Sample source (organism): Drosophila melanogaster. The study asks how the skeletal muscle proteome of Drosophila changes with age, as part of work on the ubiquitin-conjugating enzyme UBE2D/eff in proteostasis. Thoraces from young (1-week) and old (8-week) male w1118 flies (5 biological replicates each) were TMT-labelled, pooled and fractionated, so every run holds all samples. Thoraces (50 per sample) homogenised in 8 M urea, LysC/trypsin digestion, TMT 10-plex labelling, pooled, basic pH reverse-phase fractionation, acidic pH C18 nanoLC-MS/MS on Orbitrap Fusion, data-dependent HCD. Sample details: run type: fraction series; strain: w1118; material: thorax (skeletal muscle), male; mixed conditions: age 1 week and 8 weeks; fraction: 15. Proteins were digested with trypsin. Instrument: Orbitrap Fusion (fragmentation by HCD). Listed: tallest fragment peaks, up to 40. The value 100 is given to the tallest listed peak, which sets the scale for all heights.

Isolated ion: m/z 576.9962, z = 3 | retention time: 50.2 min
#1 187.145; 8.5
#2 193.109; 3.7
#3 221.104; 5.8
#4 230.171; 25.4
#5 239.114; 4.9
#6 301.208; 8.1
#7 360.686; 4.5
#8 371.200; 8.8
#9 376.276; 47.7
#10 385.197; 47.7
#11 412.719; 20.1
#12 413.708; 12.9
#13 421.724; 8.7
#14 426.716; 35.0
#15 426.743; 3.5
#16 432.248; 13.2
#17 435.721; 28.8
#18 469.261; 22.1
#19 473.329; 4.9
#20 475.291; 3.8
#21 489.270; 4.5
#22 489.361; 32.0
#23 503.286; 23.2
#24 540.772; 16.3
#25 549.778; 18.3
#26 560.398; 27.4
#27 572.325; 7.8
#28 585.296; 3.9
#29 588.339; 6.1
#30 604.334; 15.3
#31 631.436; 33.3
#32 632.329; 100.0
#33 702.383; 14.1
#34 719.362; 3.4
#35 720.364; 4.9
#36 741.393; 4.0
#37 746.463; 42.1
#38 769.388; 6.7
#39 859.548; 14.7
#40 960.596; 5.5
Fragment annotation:
221.104 → int HT-18
230.171 → whole tag
239.114 → int HT
301.208 → b1
376.276 → y1
385.197 → b5^2
426.716 → b6-18^2
432.248 → b2
435.721 → b6^2
475.291 → a3
489.361 → y2
503.286 → b3
540.772 → b8-18^2
549.778 → b8^2
560.398 → y3
585.296 → b9^2
604.334 → a4
631.436 → y4
632.329 → b4
741.393 → a5
746.463 → y5
769.388 → b5
859.548 → y6
960.596 → y7
ID: (tmt)-AMAEHTIDAAIK(tmt) (0.99)
Mods: a TMT 6/10/11-plex tag on the N-terminus and a TMT 6/10/11-plex tag on K12 | Formula: C70[13C]8H131N17[15N]2O22S | Cleavages seen: 11 of 11 | From protein: Glycerol-3-phosphate dehydrogenase (Gpo1, Q7K569) | Residues: 435-446